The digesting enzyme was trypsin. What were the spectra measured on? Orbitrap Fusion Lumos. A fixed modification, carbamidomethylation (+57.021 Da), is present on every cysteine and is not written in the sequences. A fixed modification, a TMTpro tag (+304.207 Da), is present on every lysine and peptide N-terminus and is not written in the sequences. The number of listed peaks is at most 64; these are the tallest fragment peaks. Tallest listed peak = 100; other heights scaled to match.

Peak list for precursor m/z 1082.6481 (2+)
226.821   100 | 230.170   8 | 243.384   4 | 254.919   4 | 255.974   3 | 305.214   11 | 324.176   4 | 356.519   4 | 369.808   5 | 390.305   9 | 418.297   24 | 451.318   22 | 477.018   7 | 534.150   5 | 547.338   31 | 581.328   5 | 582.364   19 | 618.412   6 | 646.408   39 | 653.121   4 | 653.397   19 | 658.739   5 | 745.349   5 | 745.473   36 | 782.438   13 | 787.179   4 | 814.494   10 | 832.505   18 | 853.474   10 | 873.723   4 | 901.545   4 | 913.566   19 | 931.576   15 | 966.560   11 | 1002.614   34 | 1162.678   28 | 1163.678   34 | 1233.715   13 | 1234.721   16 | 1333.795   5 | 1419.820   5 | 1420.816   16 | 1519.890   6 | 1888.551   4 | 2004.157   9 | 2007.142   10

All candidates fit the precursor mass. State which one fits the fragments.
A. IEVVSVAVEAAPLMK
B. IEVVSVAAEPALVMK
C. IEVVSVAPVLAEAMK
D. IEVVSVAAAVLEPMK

IEVVSVAPVLAEAMK, option C.

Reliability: 99%
Marked peaks: 305.214: tag ion; 390.305: a1; 418.297: b1; 451.318: y1; 547.338: b2; 581.328: internal-PVLAEA; 582.364: y2; 618.412: a3; 646.408: b3; 653.397: y3; 745.473: b4; 782.438: y4; 814.494: b5-H2O; 832.505: b5; 853.474: y5; 913.566: b6-H2O; 931.576: b6; 966.560: y6; 1002.614: b7; 1162.678: y8; 1163.678: y8 13C; 1233.715: y9; 1234.721: y9 13C; 1419.820: y11